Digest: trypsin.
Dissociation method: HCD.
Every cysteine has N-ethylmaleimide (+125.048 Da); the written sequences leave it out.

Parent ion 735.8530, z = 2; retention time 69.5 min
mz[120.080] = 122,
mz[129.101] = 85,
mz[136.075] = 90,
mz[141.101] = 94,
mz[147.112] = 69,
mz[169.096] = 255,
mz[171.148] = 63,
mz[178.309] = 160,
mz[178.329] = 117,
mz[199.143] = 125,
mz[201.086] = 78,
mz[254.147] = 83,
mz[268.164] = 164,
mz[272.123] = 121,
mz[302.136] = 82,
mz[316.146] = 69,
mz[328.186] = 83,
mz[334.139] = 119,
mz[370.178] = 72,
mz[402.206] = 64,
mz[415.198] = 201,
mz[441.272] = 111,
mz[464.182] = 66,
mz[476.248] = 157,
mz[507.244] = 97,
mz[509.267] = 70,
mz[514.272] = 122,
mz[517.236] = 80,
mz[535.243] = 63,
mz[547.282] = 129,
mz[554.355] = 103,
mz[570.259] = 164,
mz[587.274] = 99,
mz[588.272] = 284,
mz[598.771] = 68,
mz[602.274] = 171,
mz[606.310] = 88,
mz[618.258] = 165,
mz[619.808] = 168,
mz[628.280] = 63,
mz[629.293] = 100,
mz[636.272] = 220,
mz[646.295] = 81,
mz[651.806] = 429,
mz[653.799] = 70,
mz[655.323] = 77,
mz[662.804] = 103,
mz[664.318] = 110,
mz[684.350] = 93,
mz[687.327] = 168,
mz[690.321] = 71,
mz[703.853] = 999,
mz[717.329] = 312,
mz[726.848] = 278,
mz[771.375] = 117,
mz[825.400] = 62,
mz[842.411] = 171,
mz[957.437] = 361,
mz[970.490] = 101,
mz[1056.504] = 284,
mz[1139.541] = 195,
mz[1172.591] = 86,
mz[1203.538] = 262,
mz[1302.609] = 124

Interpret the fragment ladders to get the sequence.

The precursor, m/z 735.8530 with charge state 2+, has neutral mass 1469.691 Da.

y series | from C-terminus | start H2O + H+ (19.018):
y1 147.112: +128.094 = K
y(n) 476.248: +329.136 = an unresolved gap
y(n) 547.282: +71.034 = A
y(n) 684.350: +137.068 = H
y(n) 771.375: +87.025 = S
y(n) 842.411: +71.036 = A
y(n) 957.437: +115.026 = D
y(n) 1056.504: +99.067 = V
y(n) 1203.538: +147.034 = M(+15.99)
y(n) 1302.609: +99.071 = V
Last y -> MH+ (whole peptide): 168.09 = a gap consistent with A + P

From the N-terminus, the b series, with one proton (1.007) as its origin:
b2 169.096: +168.089 = a gap consistent with A + P
b3 268.164: +99.068 = V
b4 415.198: +147.034 = M(+15.99)
b5 514.272: +99.074 = V
b6 629.293: +115.021 = D

Result: [gap 168.089]VM(ox)VDASHA[gap 329.136]K, incomplete where a mass is shown.

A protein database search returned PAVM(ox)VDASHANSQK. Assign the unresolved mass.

- PA: calculated 168.090, observed 168.089
- NSQ: calculated 329.134, observed 329.136
The whole peptide comes to 1469.693 Da, against 1469.691 measured.

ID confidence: 0.99
Assigned peaks: [(129.101, "y1-H2O"), (141.101, "a2"), (147.112, "y1"), (169.096, "b2"), (268.164, "b3"), (415.198, "b4"), (476.248, "y4"), (514.272, "b5"), (547.282, "y5"), (598.771, "b12^2"), (602.274, "y11^2"), (619.808, "y12-CH4SO^2"), (629.293, "b6"), (651.806, "y12^2"), (653.799, "b13-H2O^2"), (655.323, "y13-CH4SO^2"), (662.804, "b13^2"), (684.350, "y6"), (687.327, "y13^2"), (703.853, "precursor-CH4SO^2"), (726.848, "precursor-H2O^2"), (771.375, "y7"), (842.411, "y8"), (957.437, "y9"), (1056.504, "y10"), (1139.541, "y11-CH4SO"), (1203.538, "y11"), (1302.609, "y12")]